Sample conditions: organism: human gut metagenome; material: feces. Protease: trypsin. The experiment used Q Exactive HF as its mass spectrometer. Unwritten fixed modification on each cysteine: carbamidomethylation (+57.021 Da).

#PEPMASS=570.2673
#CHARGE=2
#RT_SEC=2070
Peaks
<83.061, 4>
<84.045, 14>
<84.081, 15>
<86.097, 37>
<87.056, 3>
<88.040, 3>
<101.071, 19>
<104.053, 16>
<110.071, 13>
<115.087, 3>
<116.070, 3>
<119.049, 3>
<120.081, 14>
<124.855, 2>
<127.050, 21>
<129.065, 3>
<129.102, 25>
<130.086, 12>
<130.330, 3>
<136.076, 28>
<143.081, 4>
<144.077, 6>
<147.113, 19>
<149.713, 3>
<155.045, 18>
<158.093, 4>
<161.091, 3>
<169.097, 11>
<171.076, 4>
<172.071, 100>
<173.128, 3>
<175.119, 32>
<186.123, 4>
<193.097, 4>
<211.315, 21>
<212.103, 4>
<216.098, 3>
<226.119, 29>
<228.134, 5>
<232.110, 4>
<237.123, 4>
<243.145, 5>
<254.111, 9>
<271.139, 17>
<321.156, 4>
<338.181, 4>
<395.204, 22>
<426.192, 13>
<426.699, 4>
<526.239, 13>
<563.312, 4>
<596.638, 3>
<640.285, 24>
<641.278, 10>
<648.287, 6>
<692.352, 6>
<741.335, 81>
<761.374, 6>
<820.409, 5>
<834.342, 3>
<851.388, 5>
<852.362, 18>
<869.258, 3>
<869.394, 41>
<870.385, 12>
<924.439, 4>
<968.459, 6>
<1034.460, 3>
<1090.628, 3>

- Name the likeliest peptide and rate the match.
  #1 GNVQTNMGYR (confidence 99%)

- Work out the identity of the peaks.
  - 175.119: y1
- 338.181: y2
- 395.204: y3
- 526.239: y4
- 640.285: y5
- 741.335: y6
- 869.394: y7
- 968.459: y8
- 172.071: b2
- 271.139: b3
- 158.093: y1-NH3
- 321.156: y2-NH3
- 851.388: y7-H2O
- 852.362: y7-NH3
- 426.192: y7-H2O^2
- 155.045: b2-NH3
- 254.111: b3-NH3
- 144.077: a2
- 243.145: a3
- 216.098: internal-TN
- 228.134: internal-VQ
- 84.045: imm(Q-NH3)
- 87.056: imm(N)
- 101.071: imm(Q)
- 104.053: imm(M)
- 136.076: imm(Y)
- 426.699: y7-H2O^2 13C
- 641.278: y5 13C
- 870.385: y7 13C

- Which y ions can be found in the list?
  y1, y2, y3, y4, y5, y6, y7 and y8.

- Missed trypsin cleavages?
  None were missed.